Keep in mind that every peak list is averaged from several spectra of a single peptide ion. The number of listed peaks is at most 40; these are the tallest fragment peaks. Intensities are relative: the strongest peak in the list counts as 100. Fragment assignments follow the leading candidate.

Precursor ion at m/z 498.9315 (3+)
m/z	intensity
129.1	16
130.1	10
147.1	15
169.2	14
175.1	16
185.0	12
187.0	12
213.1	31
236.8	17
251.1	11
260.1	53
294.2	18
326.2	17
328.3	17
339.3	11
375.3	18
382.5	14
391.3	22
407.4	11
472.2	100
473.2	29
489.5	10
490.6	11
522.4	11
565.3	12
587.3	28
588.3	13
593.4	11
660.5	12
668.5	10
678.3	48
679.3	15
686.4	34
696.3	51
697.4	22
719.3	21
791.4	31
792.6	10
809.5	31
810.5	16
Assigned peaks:
| m/z | ion |
|---|---|
| 147.1 | y1+ +K |
| 260.1 | y2+ +I |
| 375.3 | y3+ +D |
| 472.2 | y4+ +P |
| 236.8 | y4++ |
| 587.3 | y5+ +D |
| 294.2 | y5++ |
| 686.4 | y6+ +V |
| 522.4 | b5+ |
| 696.3 | b7+ +SS |
| 809.5 | b8+ +L |
| 129.1 | y1-H2O+ |
| 391.3 | y7-H2O++ |
| 678.3 | b7-H2O+ |
| 791.4 | b8-H2O+ |
| 473.2 | y4+ iso1 |
| 588.3 | y5+ iso1 |
| 679.3 | b7-H2O+ iso1 |
| 697.4 | b7+ iso1 |
| 792.6 | b8-H2O+ iso1 |
| 810.5 | b8+ iso1 |
Possible peptides:
1) LGVHDSSLVDPDIK - 99%
Molecular formula: C65H107N17O23 | Share of listed intensity explained: 69% | Residues whose order the peaks leave open: L1-D5

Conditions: Species: Escherichia coli. The method of fragmentation was HCD. Low-resolution MS/MS; allow 0.5 m/z on fragment masses.